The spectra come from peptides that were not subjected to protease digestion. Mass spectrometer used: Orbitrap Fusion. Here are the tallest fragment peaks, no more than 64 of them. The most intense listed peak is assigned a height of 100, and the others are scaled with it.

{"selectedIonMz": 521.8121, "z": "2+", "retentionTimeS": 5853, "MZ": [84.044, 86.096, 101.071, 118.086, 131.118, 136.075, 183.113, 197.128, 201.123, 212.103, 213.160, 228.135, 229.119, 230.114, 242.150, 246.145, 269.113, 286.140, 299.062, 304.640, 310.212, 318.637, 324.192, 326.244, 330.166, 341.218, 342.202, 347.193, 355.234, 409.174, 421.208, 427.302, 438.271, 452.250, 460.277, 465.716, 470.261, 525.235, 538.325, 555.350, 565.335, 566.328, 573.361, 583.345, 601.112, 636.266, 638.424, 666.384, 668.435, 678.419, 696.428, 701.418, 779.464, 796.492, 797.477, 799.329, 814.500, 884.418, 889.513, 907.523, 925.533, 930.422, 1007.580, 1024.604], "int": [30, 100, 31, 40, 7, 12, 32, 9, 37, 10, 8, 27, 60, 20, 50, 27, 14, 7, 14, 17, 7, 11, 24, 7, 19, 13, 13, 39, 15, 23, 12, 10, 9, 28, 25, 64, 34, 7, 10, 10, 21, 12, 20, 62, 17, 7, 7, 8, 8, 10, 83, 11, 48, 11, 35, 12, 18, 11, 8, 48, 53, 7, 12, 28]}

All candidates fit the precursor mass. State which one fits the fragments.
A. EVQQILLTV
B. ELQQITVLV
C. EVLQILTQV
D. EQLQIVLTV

(C)
In terms of matched b and y ions, the counts are 4 for A, 2 for B, 14 for C and 2 for D.

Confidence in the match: 99%
Identified fragments: 118.09 = y1 +V, 246.15 = y2 +Q, 347.19 = y3 +T, 460.28 = y4 +L, 573.36 = y5 +I, 701.42 = y6 +Q, 814.50 = y7 +L, 229.12 = b2 +EV, 342.20 = b3 +L, 470.26 = b4 +Q, 583.35 = b5 +I, 696.43 = b6 +L, 797.48 = b7 +T, 925.53 = b8 +Q, 228.14 = y2-H2O, 330.17 = y3-NH3, 555.35 = y5-H2O, 796.49 = y7-H2O, 324.19 = b3-H2O, 452.25 = b4-H2O, 565.34 = b5-H2O, 678.42 = b6-H2O, 779.46 = b7-H2O, 907.52 = b8-H2O, 201.12 = a2, 668.44 = a6, 212.10 = internal TQ-H2O, 213.16 = internal VL, 230.11 = internal TQ, 242.15 = internal LQ, 341.22 = internal VLQ, 355.23 = internal LQI, 84.04 = imm E-H2O, 86.10 = imm L/I, 101.07 = imm Q